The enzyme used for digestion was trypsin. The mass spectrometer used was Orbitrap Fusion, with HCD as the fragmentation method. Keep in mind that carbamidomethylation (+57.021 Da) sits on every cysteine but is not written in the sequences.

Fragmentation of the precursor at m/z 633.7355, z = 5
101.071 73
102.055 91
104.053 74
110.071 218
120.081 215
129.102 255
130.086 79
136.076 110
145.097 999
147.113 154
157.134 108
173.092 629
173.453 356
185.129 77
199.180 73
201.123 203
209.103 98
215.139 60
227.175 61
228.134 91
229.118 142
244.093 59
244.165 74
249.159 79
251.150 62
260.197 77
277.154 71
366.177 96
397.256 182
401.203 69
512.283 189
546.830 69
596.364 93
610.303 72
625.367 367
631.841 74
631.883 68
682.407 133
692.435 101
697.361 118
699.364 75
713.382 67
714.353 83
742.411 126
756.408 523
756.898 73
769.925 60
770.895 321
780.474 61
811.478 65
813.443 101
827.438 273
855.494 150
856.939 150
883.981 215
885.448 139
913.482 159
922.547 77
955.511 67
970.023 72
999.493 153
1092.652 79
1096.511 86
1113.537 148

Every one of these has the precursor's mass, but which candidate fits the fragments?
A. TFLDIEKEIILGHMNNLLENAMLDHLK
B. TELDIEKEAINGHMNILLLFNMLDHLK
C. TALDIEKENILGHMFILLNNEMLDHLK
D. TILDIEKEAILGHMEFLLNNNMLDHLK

The answer is C.

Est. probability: 99%
Assigned peaks: 145.097 a2, 173.092 b2, 756.408 y6, 625.367 y5, 129.102 y1-H2O, 110.071 Imm-H, 120.081 Imm-F, 201.123 LD-CO internal, 512.283 y4, 397.256 y3, 913.482 b16^2+, 147.113 y1, 999.493 y8, 856.939 b15^2+, 1113.537 y9, 229.118 LD internal, 885.448 y7, 157.134 AL-CO internal, 366.177 LDH internal, 102.055 Imm-E, 228.134 NI internal, 1096.511 y9-NH3, 130.086 y1-NH3, 260.197 y2, 185.129 AL internal, 104.053 Imm-M, 199.180 IL-CO internal, 970.023 b17^2+, 401.203 b4, 251.150 HL internal, 227.175 IL internal, 244.093 EN internal